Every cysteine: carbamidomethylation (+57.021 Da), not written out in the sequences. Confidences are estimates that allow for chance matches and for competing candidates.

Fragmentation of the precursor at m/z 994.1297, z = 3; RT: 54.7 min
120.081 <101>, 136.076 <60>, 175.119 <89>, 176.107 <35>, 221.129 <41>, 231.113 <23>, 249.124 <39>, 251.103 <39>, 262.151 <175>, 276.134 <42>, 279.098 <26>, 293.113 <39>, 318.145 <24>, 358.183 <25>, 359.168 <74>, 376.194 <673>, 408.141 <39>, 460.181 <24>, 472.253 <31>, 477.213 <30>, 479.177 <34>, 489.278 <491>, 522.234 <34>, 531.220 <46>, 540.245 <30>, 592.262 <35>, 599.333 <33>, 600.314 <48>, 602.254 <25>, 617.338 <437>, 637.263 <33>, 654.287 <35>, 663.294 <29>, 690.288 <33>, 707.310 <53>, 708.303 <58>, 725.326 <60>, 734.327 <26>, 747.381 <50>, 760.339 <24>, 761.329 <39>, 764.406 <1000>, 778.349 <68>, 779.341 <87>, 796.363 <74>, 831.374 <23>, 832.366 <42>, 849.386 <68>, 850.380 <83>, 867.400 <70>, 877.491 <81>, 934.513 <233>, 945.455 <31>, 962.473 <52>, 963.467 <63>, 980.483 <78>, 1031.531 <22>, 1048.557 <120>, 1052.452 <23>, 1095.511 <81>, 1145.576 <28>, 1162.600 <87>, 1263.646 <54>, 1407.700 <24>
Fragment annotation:
mz,ion
175.119,y(1)
262.151,y(2)
376.194,y(3)
489.278,y(4)
617.338,y(5)
764.406,y(6)
877.491,y(7)
934.513,y(8)
1048.557,y(9)
1162.600,y(10)
1263.646,y(11)
1407.700,y(13)
249.124,b(2)
540.245,b(5)
654.287,b(6)
725.326,b(7)
796.363,b(8)
867.400,b(9)
980.483,b(10)
1095.511,b(11)
358.183,y(3)-H2O
359.168,y(3)-NH3
472.253,y(4)-NH3
599.333,y(5)-H2O
600.314,y(5)-NH3
747.381,y(6)-NH3
1031.531,y(9)-NH3
1145.576,y(10)-NH3
231.113,b(2)-H2O
318.145,b(3)-H2O
522.234,b(5)-H2O
637.263,b(6)-NH3
707.310,b(7)-H2O
708.303,b(7)-NH3
778.349,b(8)-H2O
779.341,b(8)-NH3
849.386,b(9)-H2O
850.380,b(9)-NH3
962.473,b(10)-H2O
963.467,b(10)-NH3
221.129,a(2)
251.103,int DY-CO
276.134,int FQ
279.098,int DY
293.113,int YE
408.141,int DYE
479.177,int DYEA
120.081,F immonium
136.076,Y immonium
Sequence: FTSGFNAAALDYEADGSTNNGIFQINSR
Chance of being right: 0.99
Modified residues: none
Elemental formula: C129H190N36O46
Calculated mass: 2979.3635 Da
Explained intensity: 92%
From protein: Sperm acrosome membrane-associated protein 3 (SPACA3, Q8IXA5)
Location: 121-148
Neutral mass: 2979.367 Da
Residues whose order the peaks leave open: F1-T2, S3-F5, Y12-D15, G16-S17

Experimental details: This sample is of Homo sapiens origin. The method of fragmentation was HCD.